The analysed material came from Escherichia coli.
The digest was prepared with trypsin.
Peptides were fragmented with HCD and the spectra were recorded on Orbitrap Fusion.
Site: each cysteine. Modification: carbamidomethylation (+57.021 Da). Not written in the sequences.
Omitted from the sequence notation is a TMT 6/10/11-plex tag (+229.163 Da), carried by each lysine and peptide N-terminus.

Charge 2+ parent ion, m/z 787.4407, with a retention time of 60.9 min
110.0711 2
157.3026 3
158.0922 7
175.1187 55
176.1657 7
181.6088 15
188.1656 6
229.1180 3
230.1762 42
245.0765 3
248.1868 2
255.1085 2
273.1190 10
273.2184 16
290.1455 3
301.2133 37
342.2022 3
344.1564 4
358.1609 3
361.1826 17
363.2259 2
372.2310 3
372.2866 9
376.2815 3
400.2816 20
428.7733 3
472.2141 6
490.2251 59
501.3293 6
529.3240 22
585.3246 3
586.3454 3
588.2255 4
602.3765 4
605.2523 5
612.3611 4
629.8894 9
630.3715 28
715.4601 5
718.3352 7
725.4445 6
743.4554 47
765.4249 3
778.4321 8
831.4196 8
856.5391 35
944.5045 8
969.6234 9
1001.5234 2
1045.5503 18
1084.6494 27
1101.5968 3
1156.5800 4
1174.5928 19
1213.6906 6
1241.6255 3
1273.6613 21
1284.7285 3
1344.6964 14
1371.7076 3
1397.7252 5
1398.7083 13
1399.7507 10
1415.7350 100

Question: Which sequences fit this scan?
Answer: AVETLILDEADR
Est. probability: 0.99
Other contenders: none close

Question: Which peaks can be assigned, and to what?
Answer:
ion	m/z
y1-NH3	158.0922
y1	175.1187
int(VE)	229.1180
int(DE)	245.0765
y2-NH3	273.1190
y2	290.1455
int(ILD)	342.2022
y3-NH3	344.1564
int(LDE)	358.1609
y3	361.1826
y4-H2O	472.2141
y4	490.2251
a3	501.3293
b3	529.3240
y5-NH3	588.2255
y5	605.2523
b4-H2O	612.3611
b4	630.3715
a5	715.4601
y6	718.3352
b5-H2O	725.4445
b5	743.4554
precursor-H2O²⁺	778.4321
y7	831.4196
b6	856.5391
y8	944.5045
b7	969.6234
y9	1045.5503
b8	1084.6494
y10-H2O	1156.5800
y10	1174.5928
b9	1213.6906
y11	1273.6613
b10	1284.7285
b11	1399.7507